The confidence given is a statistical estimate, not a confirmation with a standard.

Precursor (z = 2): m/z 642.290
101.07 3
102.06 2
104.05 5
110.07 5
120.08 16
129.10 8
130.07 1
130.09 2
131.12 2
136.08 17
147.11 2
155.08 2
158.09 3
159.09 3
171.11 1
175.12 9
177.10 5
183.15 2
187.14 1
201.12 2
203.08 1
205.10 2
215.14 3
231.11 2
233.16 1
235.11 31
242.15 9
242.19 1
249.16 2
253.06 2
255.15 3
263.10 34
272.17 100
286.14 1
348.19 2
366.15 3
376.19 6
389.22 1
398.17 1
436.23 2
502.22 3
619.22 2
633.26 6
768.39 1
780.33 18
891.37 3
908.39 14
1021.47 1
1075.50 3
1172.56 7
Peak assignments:
101.07,Q immonium
104.05,M immonium
120.08,F immonium
158.09,y1-NH3
175.12,y1
235.11,a2
242.15,int IQ
255.15,y2-NH3
263.10,b2
272.17,y2
348.19,a3
376.19,b3
389.22,int FIQ
502.22,y4
633.26,y5
780.33,y6
891.37,y7-NH3
908.39,y7
1021.47,y8
Putative peptide: DFIQFMDDPR, 0.99
Formula: C57H82N14O18S
Explained intensity: 74%
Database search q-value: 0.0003
Organism: Nematostella vectensis
Observed mass: 1282.565 Da
Residues whose order the peaks leave open: D1-F2

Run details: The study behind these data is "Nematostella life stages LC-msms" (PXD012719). Derived from Nematostella vectensis. Peptides were generated by digestion with trypsin. Measurements were performed with Q Exactive as the instrument. Fragment peaks have been charge-reduced to 1+ wherever their charge could be determined.